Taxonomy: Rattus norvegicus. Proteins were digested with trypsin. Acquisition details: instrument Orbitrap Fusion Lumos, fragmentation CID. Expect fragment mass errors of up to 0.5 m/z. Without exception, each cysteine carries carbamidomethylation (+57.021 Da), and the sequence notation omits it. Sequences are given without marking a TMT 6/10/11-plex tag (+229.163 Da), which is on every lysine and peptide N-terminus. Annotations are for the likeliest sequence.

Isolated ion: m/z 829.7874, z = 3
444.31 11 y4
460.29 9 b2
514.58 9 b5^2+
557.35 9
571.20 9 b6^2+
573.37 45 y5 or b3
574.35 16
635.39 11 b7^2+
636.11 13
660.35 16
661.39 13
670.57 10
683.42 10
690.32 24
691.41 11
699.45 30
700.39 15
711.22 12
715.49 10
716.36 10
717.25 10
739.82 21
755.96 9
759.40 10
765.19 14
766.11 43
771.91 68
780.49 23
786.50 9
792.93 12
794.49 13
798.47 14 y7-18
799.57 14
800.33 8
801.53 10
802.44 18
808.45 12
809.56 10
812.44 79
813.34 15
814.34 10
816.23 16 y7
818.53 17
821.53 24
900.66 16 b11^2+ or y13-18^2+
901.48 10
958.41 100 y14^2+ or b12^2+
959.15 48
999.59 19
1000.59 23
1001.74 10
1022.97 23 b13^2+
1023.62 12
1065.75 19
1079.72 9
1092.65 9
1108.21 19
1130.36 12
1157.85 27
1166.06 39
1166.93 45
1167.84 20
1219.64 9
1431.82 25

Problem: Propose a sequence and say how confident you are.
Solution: ETIPKLEECIQDELGVR
Confidence: high
Other possibilities: n/a

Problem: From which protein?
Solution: Regulator of microtubule dynamics protein 2 (Rmdn2, Q498D5), residues 98 to 114.

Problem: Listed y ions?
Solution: y4 and y7.

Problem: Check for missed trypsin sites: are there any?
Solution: Cleavage did not occur after K5; the total is 1.

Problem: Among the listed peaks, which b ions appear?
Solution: b2, b5, b6, b7 and b13.